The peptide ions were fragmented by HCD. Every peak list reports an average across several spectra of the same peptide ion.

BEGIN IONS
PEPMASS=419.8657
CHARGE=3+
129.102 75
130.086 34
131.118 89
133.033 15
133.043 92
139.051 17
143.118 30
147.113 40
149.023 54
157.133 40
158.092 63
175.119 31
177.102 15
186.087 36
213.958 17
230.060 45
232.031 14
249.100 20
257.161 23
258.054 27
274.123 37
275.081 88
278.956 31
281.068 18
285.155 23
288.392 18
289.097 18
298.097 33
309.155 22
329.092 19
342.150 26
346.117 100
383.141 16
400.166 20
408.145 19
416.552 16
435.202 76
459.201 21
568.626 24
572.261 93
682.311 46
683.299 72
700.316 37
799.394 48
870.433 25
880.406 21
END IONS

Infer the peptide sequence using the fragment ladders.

With m/z 419.8657 and charge 3+, the precursor has a neutral mass of 1256.575 Da.

y ions, from the C-terminus, starting at water plus a proton (19.018):
y1 147.113: +128.095 = K
y? 435.202: +288.089 = a gap of unknown composition
y? 572.261: +137.059 = H
y? 700.316: +128.055 = Q
y? 799.394: +99.078 = V
y? 870.433: +71.039 = A
Final y -> MH+: 387.15 = a gap of unknown composition

We read the b series from the N-terminus, starting from a proton (1.007):
b2 274.123: +273.116 = maybe S + W; order not shown
b4 459.201: +185.078 = maybe A + N, or G + Q; order not shown

Between the cleavages of b 274.123 and y 870.433, by the precursor mass: 114.03 = N

Combined: <gap 273.116>NAVQH<gap 288.089>K. These steps give only the mass of each gap.

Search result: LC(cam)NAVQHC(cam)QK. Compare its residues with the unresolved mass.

- LC(cam): calculated 273.115, observed 273.116
- C(cam)Q: calculated 288.089, observed 288.089
Total: 1256.575 Da calculated, 1256.575 Da from the precursor.

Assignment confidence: very strong, 99%
Annotation: 129.102: y(1)-H2O | 130.086: y(1)-NH3 | 133.043: imm C(cam) | 147.113: y(1) | 257.161: y(2)-H2O | 274.123: b(2) | 285.155: int. NAV | 342.150: y(5)-NH3++ | 346.117: int. C(cam)NA | 435.202: y(3) | 459.201: b(4) | 572.261: y(4) | 683.299: y(5)-NH3 | 700.316: y(5) | 799.394: y(6) | 870.433: y(7)